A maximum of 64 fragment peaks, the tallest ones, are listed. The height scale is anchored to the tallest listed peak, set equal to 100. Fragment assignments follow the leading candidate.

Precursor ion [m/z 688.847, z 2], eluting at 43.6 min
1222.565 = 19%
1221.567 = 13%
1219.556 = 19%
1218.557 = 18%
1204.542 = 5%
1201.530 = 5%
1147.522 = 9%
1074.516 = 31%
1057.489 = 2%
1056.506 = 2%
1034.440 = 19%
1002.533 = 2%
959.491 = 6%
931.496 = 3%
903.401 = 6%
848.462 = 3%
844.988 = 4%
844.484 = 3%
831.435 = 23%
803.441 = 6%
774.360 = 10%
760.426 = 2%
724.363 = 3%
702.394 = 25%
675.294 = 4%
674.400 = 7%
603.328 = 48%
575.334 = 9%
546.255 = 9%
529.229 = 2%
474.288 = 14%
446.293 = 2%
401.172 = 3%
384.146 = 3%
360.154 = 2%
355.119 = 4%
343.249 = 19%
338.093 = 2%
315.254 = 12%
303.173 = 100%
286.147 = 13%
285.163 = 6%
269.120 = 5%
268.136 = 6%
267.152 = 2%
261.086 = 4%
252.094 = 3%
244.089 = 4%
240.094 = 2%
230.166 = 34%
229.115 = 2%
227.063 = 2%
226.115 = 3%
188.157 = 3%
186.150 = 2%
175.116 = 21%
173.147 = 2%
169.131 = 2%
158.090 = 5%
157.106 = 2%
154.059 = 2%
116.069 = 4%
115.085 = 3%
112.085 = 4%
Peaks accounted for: 303.173 y_2 | 603.328 b_3 | 230.166 whole tag | 1074.516 b_7 | 702.394 b_4 | 831.435 b_5 | 175.116 y_1 | 1034.440 y_8 | 343.249 b_1 | 474.288 b_2 | 286.147 y_2-17 | 315.254 a_1 | 774.360 y_6 | 575.334 a_3 | 546.255 y_4 | 674.400 a_4 | 903.401 y_7 | 285.163 y_2-18 | 959.491 b_6 | 803.441 a_5 | 158.090 y_1-17 | 112.085 Imm-R-17 | 244.089 int. QD | 675.294 y_5 | 261.086 int. ME | 401.172 y_3-17 | 931.496 a_6 | 446.293 a_2 | 157.106 y_1-18 | 529.229 y_4-17 | 1057.489 b_7-17 | 360.154 int. MEV | 1056.506 b_7-18 | 229.115 int. EV
Assignment: (+229.16)-LMEVEQDQR (confidence 0.99)
Mods: a TMT 6/10/11-plex tag on the N-terminus
Monoisotopic mass: 1375.6969 Da
Bond coverage: 8 of 8
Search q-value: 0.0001

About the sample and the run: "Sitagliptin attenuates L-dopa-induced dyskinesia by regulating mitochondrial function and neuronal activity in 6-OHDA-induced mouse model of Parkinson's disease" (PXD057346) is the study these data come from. The biological source of the sample is Mus musculus. Experimental condition: run type: fraction series; material: striatum; mixed conditions: vehicle + L-dopa and sitagliptin + L-dopa; fraction: fraction 01. The digestion used trypsin. Instrument: Orbitrap Exploris 240 (fragmentation by HCD).